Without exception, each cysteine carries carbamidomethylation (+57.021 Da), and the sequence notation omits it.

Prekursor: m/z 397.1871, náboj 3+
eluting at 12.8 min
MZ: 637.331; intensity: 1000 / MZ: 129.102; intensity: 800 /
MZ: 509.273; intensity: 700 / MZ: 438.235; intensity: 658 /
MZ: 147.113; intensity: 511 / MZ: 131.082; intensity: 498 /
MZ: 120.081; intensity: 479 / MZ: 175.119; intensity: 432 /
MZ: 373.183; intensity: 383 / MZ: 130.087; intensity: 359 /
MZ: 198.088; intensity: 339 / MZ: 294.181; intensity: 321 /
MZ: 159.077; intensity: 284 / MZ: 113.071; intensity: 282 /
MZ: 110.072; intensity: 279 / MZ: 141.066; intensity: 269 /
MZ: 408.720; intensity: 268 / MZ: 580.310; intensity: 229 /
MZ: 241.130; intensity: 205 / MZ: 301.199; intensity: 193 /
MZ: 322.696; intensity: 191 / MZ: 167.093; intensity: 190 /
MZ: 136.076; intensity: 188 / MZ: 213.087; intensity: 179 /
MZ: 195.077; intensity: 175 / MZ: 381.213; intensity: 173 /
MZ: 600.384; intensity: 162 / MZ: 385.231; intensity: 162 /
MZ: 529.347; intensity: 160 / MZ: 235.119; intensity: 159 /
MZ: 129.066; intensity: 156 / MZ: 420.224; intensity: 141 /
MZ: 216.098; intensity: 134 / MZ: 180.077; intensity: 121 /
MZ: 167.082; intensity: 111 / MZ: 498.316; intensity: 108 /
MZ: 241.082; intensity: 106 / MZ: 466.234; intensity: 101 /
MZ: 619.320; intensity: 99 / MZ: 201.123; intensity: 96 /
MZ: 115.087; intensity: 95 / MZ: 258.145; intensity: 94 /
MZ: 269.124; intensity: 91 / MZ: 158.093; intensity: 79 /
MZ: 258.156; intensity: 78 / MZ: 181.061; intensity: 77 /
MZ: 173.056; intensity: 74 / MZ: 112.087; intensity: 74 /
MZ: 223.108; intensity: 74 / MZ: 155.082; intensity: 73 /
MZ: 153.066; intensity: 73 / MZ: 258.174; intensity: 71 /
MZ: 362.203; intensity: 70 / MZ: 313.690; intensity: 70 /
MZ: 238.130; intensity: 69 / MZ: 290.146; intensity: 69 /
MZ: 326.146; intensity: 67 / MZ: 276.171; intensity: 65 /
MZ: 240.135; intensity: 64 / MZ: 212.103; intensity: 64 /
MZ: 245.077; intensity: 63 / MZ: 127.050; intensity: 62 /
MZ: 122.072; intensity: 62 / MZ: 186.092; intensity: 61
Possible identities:
#1 EEDGDELARR - strong
Elemental formula: C46H76N16O21 | Calculated mass: 1188.5371 Da | Mass error: +2.0 ppm | Explained intensity: 13% | Bond coverage: 5 of 9 | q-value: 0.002 | Measured neutral mass: 1188.539 Da
Matched peaks: 112.087 R-NH3 immonium; 158.093 y1-NH3; 175.119 y1; 241.082 b2-H2O; 258.174 y4++; 313.690 y5-H2O++; 322.696 y5++; 385.231 y3-NH3; 408.720 y7++; 466.234 y8++; 498.316 y4-NH3

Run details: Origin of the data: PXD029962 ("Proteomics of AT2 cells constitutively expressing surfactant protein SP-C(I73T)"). The sample was prepared from Mus musculus. Experimental condition: strain: C57BL/6J; material: isolated lung alveolar type 2 cells; genotype: Sftpc I73T knock-in (I73T/CreERT). The digestion used trypsin. Spectra were recorded on Q Exactive HF using HCD fragmentation.